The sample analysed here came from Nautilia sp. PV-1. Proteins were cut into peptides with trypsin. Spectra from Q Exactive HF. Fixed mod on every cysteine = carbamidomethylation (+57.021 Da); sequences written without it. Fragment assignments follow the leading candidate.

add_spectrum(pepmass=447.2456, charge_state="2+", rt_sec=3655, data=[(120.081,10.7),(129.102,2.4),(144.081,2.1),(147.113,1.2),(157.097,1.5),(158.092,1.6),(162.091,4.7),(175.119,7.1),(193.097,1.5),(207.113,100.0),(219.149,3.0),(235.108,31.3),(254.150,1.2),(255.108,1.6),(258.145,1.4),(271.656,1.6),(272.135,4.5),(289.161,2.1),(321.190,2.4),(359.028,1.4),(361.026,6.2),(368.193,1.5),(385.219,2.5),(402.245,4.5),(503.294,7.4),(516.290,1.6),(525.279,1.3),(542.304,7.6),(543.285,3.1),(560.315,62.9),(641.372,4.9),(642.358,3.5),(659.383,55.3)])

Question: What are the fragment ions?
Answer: y1 175.119, y2 289.161, y3 402.245, y4 503.294, y5 560.315, y6 659.383, b2 235.108, y1-17 158.092, y2-17 272.135, y3-17 385.219, y5-18 542.304, y5-17 543.285, y5-18^2 271.656, y6-18 641.372, y6-17 642.358, y6-18^2 321.190, a2 207.113, int. VG-28 129.102, int. VG 157.097, int. VGT 258.145, imm F 120.081

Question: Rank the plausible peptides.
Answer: SFVGTLNR
Chance of being right: 99%

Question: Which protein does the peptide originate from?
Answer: N-terminal methylation (NAMH_1133, B9LA71, Nautilia profundicola), residues 42 to 49.

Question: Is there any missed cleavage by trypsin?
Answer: The peptide contains none.

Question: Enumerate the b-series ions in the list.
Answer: b2.